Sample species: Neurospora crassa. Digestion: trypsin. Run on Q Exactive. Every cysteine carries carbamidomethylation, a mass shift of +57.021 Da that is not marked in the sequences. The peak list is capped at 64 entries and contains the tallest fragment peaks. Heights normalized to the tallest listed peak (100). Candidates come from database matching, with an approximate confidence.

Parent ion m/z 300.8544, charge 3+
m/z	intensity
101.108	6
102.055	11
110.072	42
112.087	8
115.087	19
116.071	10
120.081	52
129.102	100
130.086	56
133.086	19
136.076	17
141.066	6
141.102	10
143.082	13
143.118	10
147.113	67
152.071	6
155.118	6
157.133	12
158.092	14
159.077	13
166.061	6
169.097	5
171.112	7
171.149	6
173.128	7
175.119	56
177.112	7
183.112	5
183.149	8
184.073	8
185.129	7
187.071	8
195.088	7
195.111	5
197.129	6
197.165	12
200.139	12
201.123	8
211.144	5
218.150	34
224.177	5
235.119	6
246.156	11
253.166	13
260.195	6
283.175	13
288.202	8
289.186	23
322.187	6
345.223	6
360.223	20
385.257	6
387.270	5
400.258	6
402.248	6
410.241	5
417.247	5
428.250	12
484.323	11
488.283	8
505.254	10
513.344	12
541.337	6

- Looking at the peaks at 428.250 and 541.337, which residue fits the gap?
  The residue matching the gap of 113.087 is leucine or isoleucine (L/I), residue mass 113.084.

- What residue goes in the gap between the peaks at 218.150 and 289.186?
  Peak-to-peak difference 71.036; matches alanine (A), residue mass 71.037.

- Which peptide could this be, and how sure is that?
  KLGELAAAK
Probability: 99%
Alternatives: none found

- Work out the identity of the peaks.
  129.10 y1-H2O
147.11 y1
130.09 y1-NH3
218.15 y2
289.19 y3
360.22 y4
428.25 b4
200.14 y2-H2O
102.06 imm(E)
141.10 b3-H2O(2+)
201.12 y2-NH3
400.26 a4
101.11 a1
541.34 b5
410.24 b4-H2O
224.18 b2-H2O

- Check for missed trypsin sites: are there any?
  1, namely after K1.

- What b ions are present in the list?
  b4 and b5.